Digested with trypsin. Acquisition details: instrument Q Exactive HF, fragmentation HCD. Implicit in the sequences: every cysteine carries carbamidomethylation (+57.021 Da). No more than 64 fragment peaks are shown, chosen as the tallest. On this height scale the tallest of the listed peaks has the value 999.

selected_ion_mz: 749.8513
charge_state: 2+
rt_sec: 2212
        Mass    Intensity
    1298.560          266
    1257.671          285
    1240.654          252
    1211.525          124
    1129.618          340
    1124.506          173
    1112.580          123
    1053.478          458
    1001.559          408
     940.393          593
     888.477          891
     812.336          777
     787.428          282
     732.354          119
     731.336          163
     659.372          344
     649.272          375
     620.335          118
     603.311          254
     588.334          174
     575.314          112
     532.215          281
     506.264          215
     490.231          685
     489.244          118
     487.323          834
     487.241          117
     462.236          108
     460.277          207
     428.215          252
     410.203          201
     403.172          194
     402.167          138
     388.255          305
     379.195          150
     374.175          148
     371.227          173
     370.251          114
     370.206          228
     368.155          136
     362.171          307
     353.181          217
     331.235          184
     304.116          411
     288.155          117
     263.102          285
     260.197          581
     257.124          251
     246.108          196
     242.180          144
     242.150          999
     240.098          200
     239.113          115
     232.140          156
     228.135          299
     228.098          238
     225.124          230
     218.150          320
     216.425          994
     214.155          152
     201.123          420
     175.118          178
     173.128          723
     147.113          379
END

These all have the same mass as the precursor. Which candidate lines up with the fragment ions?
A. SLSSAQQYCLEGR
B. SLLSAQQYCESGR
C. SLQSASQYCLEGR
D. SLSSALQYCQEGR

The peptide is SLSSALQYCQEGR (D). The b and y ion matches total 8 for A, 4 for B, 5 for C and 10 for D.

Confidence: 99%
Identified fragments: a2+ = 173.128, y1+ = 175.118, b2+ = 201.123, int SSA-H2O = 228.098, y2+ = 232.140, int SSA = 246.108, b3+ = 288.155, b5-H2O+ = 428.215, y4+ = 489.244, y5+ = 649.272, y6+ = 812.336, y7+ = 940.393, y8+ = 1053.478, y9+ = 1124.506
Likely also present: LQQQLTQAQEALK, 2+, precursor 749.91. Ions: y1+ = 147.113, b2+ = 242.150, y2+ = 260.197, y3+ = 331.235, b3+ = 370.206, y4+ = 460.277, y5+ = 588.334, y6+ = 659.372, y7+ = 787.428, y8+ = 888.477, y9+ = 1001.559, y10+ = 1129.618, y11+ = 1257.671